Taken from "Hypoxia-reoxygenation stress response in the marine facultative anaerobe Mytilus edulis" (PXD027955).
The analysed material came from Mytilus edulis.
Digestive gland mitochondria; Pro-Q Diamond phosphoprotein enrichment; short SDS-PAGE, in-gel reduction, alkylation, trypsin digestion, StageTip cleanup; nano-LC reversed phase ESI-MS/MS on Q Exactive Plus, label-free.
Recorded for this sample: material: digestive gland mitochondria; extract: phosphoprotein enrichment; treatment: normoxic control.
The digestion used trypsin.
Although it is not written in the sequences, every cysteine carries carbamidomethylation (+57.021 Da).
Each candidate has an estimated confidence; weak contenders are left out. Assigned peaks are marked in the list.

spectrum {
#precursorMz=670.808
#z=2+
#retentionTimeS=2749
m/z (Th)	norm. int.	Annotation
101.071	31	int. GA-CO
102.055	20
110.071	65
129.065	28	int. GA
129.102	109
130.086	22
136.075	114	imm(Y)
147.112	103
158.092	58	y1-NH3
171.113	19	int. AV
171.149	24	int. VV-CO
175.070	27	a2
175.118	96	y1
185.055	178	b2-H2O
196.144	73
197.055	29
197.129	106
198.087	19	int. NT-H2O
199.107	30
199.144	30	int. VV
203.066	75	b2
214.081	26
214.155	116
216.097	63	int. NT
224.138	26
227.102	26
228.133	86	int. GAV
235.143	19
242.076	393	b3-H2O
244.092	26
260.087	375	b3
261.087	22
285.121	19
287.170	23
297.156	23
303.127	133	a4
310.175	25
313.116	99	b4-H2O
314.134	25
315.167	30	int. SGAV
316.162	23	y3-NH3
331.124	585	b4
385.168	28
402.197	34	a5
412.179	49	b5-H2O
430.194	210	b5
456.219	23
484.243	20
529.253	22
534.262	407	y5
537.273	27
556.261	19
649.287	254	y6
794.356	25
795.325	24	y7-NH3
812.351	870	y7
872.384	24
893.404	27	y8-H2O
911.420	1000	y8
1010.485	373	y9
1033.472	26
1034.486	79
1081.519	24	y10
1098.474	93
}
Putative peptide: N(deam)SGAVVYDSNTGR [firm, 99%]
Molecular formula: C54H85N17O23 | Matched intensity: 81% | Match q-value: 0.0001 | Protein's organism: Mytilus edulis | Neutral mass: 1339.601 Da | Order not fixed by the main ion series: N1-S2, S9-G12